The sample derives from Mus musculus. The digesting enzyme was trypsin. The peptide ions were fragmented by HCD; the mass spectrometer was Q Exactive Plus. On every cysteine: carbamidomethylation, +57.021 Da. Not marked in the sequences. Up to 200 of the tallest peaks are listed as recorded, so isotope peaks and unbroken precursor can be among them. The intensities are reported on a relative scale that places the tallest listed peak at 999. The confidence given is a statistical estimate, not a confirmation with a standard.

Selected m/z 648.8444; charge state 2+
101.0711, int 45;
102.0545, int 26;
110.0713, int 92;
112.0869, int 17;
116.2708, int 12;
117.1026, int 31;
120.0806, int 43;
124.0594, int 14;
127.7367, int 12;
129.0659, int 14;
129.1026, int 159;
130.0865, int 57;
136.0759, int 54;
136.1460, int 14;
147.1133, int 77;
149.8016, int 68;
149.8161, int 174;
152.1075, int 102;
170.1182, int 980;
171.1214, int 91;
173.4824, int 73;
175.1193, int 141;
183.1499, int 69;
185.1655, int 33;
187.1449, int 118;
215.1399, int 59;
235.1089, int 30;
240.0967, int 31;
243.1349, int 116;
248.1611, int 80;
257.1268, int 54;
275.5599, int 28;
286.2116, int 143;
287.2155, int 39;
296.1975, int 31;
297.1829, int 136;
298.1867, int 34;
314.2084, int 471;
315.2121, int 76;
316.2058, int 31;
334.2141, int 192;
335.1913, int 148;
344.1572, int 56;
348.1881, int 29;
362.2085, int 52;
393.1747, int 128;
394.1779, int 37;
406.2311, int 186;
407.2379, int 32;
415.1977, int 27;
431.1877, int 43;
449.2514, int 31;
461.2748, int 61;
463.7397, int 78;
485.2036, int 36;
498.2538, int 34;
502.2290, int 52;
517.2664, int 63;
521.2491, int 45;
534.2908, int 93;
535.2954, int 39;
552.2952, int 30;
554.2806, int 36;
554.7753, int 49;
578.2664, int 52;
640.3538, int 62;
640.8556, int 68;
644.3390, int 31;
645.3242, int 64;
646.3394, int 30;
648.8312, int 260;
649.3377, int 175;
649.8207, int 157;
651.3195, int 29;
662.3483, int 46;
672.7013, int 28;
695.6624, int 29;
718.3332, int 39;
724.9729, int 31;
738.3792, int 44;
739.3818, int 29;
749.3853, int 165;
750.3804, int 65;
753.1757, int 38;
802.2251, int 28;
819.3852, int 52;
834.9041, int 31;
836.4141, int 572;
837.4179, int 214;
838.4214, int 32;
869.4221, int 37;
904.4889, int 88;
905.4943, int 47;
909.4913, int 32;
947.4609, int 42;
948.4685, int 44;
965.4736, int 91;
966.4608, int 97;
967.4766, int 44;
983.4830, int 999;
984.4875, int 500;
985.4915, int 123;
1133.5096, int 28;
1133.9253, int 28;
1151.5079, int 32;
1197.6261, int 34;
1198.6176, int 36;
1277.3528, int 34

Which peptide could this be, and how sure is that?
* VK[hydroxyisobutyryl]FSSQQASTK	90%

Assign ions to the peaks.
101.07 immonium Q | 120.08 immonium F | 129.10 y1-H2O | 130.09 y1-NH3 | 147.11 y1 | 235.11 internal-FS | 248.16 y2 | 257.13 internal-QQ | 286.21 a2 | 287.22 a2 isotope | 296.20 b2-H2O | 297.18 b2-NH3 | 298.19 b2-NH3 isotope | 314.21 b2 | 315.21 b2 isotope | 334.21 internal-K[hydroxyisobutyryl]F-CO | 335.19 y3 | 344.16 internal-SQQ | 362.21 internal-K[hydroxyisobutyryl]F | 406.23 y4 | 407.24 y4 isotope | 415.20 internal-SQQA | 431.19 internal-SSQQ | 461.27 b3 | 517.27 y5-NH3 | 534.29 y5 | 535.30 y5 isotope | 644.34 y6-H2O | 645.32 y6-NH3 | 662.35 y6 | 749.39 y7 | 819.39 y8-NH3 | 836.41 y8 | 837.42 y8 isotope | 838.42 y8 2nd isotope | 965.47 y9-H2O | 966.46 y9-NH3 | 983.48 y9 | 984.49 y9 isotope | 985.49 y9 2nd isotope | 1197.63 y10